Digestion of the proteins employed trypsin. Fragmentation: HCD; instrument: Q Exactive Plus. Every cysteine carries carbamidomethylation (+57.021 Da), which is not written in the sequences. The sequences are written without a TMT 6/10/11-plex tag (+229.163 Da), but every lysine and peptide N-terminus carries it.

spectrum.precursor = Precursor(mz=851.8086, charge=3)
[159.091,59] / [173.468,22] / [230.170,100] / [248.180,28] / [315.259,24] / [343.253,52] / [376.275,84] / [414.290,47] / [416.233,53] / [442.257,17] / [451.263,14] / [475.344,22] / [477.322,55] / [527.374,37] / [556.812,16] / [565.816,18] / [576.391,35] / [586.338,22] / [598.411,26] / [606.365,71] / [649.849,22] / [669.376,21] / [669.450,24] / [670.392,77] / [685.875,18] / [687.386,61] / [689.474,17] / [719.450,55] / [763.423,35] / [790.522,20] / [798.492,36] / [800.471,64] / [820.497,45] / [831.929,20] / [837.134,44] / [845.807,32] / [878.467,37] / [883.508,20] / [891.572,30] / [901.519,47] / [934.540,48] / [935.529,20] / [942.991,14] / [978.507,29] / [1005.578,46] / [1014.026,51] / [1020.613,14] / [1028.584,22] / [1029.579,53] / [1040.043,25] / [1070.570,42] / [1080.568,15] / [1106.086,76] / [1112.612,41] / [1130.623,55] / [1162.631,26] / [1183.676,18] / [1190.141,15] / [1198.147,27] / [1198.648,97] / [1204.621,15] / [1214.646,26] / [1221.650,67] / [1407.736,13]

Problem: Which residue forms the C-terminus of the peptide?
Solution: Residue: lysine (K).

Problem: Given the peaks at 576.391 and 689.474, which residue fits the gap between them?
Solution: The gap comes to 113.083. The residue that fits is leucine or isoleucine (L/I), residue mass 113.084.

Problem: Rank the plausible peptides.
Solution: LAIAAETEADRYETTLTVK 0.99

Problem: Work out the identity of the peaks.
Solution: 230.17 is intact tag; 376.28 is y1; 670.39 is y9^2; 1106.09 is y18^2; 343.25 is b1; 1014.03 is y16^2; 414.29 is b2; 1070.57 is y17^2; 878.47 is y13^2; 527.37 is b3; 798.49 is b6; 763.42 is y11^2; 576.39 is y3; 845.81 is p-18^3; 891.57 is y6; 978.51 is y15^2; 1214.65 is b10; 598.41 is b4; 1040.04 is b17^2; 315.26 is a1; 669.45 is b5; 1028.58 is b8; 475.34 is y2; 790.52 is y5; 831.93 is b13^2; 1183.68 is y8; 685.88 is b11^2; 689.47 is y4; 1080.57 is b18-18^2; 1020.61 is y7; 942.99 is y14^2

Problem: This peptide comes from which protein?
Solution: Ubiquitin carboxyl-terminal hydrolase (CTHT_0047410, G0S9W4, Chaetomium thermophilum), residues 88 to 106.

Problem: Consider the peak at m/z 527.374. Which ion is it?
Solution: The peak at m/z 527.374 is b3: the first 3 residues (LAI), charge 1+.

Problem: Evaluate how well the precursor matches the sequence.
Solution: The calculated value is m/z 851.8107, and the resulting error is -2.5 ppm.